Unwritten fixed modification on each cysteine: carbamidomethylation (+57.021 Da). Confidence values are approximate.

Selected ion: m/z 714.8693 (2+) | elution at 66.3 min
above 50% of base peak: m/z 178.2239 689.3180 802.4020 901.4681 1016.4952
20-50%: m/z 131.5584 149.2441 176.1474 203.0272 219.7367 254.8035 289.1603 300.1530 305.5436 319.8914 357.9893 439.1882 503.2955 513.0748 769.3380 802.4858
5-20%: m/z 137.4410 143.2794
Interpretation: ADLLDVIADVDNR (99%)
Modifications: none; Calculated mass: 1427.7256 Da; Precursor error: -1.1 ppm; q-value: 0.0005; Source protein: Chromosome partition protein Smc (smc, I7FBB2); Position in protein: 1023-1035; Measured neutral mass: 1427.724 Da; Order not fixed by the main ion series: A1-L3, A8-D11, N12-R13
Matched peaks:
289.1603	y2 +NR
689.3180	y6
802.4020	y7 +I
901.4681	y8 +V
1016.4952	y9 +D
300.1530	b3 +ADL

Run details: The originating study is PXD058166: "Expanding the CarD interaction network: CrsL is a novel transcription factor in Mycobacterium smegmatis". Species sampled: Mycolicibacterium smegmatis. Protease: trypsin. Recorded with HCD fragmentation (instrument: Orbitrap Fusion Lumos).